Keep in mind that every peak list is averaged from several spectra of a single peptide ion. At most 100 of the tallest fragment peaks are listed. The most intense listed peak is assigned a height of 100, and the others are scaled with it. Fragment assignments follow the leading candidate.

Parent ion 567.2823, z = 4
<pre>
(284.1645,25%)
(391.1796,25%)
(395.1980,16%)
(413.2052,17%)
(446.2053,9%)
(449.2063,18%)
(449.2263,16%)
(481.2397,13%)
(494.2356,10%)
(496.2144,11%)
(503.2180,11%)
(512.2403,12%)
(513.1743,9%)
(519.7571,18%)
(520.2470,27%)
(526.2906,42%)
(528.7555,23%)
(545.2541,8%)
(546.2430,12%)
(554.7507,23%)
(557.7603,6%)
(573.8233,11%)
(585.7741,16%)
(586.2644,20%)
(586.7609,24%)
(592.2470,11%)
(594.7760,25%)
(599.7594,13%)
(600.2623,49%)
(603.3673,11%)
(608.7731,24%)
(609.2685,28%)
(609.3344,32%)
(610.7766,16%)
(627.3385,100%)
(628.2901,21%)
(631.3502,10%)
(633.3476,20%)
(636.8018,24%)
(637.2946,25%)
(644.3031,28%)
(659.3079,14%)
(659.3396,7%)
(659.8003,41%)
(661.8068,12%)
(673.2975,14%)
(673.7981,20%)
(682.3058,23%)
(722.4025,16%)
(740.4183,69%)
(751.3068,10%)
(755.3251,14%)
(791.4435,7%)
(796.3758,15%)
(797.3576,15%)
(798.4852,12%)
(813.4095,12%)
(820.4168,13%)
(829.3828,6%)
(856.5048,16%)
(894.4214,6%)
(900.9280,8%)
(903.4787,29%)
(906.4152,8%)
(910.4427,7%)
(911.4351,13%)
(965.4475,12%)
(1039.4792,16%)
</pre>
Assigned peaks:
mz,ion
627.3385,y5
740.4183,y6
600.2623,b10-NH3^2
526.2906,y4
609.3344,y5-H2O
903.4787,y7
609.2685,b10^2+i
520.2470,b9-NH3^2
284.1645,y2
608.7731,b10^2
528.7555,b9^2
682.3058,b11^2
673.7981,b11-NH3^2
449.2063,b4-NH3
519.7571,b9-H2O^2
413.2052,y3
395.1980,y3-H2O
722.4025,y6-H2O
1039.4792,b9-NH3
673.2975,b11-H2O^2
755.3251,b12-NH3^2
599.7594,b10-H2O^2
481.2397,internal TIEH
911.4351,b8-NH3
813.4095,b7
751.3068,internal PIHDQC[Carbamidomethyl]
494.2356,internal IHDQ
900.9280,y14^2
659.3396,b6-NH3
910.4427,b8-H2O
Suggested sequence: QVTHPIHDQC[Carbamidomethyl]FYLTIEHK, probability 99%
Modifications: carbamidomethylation on C10
Formula: C102H152N28O29S
Calculated monoisotopic mass: 2265.1001 Da
Share of listed intensity explained: 55%

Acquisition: Sample organism: Zea mays. MS/MS fragmentation: CID.